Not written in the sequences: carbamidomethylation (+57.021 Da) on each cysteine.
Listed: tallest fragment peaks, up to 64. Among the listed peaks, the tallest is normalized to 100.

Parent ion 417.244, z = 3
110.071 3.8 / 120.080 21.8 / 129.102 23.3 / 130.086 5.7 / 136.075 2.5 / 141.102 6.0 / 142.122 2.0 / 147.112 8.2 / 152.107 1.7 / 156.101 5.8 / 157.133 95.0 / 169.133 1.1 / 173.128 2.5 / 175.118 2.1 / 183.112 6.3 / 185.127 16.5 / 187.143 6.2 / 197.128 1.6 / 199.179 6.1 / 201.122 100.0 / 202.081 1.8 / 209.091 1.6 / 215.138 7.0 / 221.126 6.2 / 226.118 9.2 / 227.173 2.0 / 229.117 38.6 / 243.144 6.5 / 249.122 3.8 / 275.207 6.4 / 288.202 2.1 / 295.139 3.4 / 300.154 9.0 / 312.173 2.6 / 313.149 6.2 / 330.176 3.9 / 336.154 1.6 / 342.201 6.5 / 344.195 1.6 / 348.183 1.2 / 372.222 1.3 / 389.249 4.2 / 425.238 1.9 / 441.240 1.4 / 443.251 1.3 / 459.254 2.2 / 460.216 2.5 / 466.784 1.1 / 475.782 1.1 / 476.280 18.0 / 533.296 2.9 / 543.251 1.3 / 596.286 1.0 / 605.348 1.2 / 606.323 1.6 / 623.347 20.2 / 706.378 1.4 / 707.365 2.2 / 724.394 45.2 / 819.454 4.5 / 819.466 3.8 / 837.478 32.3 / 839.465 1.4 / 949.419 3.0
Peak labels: 120.080 = immonium F, 129.102 = y1-H2O, 130.086 = y1-NH3, 147.112 = y1, 157.133 = a2, 185.127 = b2, 187.143 = internal LT-CO, 197.128 = internal LT-H2O, 199.179 = internal IL-CO, 201.122 = internal LD-CO, 202.081 = internal SN, 215.138 = internal LT, 221.126 = internal TF-CO, 227.173 = internal IL, 229.117 = internal LD, 243.144 = internal NK, 249.122 = internal TF, 275.207 = y2, 300.154 = b3, 330.176 = internal SNK, 336.154 = internal TFS, 342.201 = internal LDI, 372.222 = y3-NH3, 389.249 = y3, 443.251 = internal DILT, 459.254 = y4-NH3, 466.784 = y8-H2O(2+), 475.782 = y8(2+), 476.280 = y4, 533.296 = y9(2+), 606.323 = y5-NH3, 623.347 = y5, 706.378 = y6-H2O, 707.365 = y6-NH3, 724.394 = y6, 819.466 = y7-H2O, 837.478 = y7
Peptide: ALDILTFSNKK
Reliability: 99%
Mods: none
Theoretical neutral mass: 1248.7078 Da
Share of listed intensity explained: 87%
Cleavages seen: 9 of 10
Stretches of unproven order: A1-L2

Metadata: Protease: trypsin. MS used: Q Exactive. Fragments with a clear isotope pattern were recalculated as singly charged ions.